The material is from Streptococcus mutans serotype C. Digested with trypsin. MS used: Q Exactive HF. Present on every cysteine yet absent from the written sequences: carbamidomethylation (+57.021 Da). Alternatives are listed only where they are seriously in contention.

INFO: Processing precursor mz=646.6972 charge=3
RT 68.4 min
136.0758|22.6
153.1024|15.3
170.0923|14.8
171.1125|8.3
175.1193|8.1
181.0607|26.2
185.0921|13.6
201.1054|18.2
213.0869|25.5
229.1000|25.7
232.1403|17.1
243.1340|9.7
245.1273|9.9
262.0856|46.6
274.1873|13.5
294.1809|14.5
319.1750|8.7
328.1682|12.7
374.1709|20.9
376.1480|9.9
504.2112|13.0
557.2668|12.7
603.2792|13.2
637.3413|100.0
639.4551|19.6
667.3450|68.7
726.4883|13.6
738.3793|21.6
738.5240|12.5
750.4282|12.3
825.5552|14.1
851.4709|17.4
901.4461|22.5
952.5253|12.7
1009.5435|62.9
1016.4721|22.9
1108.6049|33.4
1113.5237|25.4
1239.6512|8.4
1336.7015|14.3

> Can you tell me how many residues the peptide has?
17 residues in total.

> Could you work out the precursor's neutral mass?
That works out to 1937.070 Da: (m/z − 1.00728) × 3.

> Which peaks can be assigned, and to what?
y2 +FK: 294.1809
y5 +PFE: 667.3450
y6 +A: 738.3793
y7 +Y: 901.4461
y8 +D: 1016.4721
y9 +P: 1113.5237
y9^2: 557.2668
b6: 639.4551
b7 +V: 738.5240
b8 +S: 825.5552
internal-PFE: 374.1709
internal-PDY: 376.1480
imm Y: 136.0758

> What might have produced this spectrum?
#1 KKLVVAVSPDYAPFEFK (very high)
Likely also present: NMIEVPM[Oxidation]VGTTIPHEVR (3+), giving y1 175.1193, y2 274.1873, y5 637.3413, y6 750.4282, y7 851.4709, y8 952.5253, y9 1009.5435, y10 1108.6049